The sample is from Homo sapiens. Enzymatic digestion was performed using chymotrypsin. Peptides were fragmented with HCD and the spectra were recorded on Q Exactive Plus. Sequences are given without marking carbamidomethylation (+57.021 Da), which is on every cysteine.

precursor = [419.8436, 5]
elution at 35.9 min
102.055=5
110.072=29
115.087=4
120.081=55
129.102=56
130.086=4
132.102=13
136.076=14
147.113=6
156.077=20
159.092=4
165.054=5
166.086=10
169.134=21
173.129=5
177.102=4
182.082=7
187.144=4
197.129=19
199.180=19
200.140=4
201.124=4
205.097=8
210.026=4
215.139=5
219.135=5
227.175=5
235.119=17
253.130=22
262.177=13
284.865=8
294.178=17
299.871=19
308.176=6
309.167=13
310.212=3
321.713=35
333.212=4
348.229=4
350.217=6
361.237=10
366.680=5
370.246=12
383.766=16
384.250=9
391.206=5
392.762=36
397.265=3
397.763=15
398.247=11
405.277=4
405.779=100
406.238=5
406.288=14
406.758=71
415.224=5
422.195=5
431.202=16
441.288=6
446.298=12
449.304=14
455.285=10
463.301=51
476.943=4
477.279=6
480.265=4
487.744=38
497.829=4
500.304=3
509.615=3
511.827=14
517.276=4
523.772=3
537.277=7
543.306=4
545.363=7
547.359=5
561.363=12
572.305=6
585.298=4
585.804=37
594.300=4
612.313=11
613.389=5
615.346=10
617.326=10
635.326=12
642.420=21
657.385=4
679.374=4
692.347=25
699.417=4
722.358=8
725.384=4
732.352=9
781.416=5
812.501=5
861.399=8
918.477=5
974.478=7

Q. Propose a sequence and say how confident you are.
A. AKKRTNIIPVIEDARHPH 0.99

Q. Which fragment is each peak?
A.
102.055	E immonium
110.072	H immonium
156.077	y1
200.140	b2
235.119	y2-H2O
253.130	y2
309.167	y5 2+
310.212	internal IPV
350.217	b6 2+
366.680	y6 2+
398.247	b7-NH3 2+
406.758	b7 2+
422.195	y7-H2O 2+
431.202	y7 2+
455.285	b12 3+
463.301	b8 2+
487.744	y8 2+
511.827	b9 2+
537.277	y9 2+
561.363	b10 2+
585.804	y10 2+
617.326	y5
732.352	y6
861.399	y7
974.478	y8

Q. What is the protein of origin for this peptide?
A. rRNA 2'-O-methyltransferase fibrillarin (FBL, P22087), residues 204 to 221.

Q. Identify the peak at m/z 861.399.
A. At m/z 861.399: y7, corresponding to the last 7 residues (EDARHPH), charge 1+.

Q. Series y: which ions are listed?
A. y1, y2, y5, y6, y7, y8, y9 and y10.

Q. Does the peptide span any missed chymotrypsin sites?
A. No missed cleavages.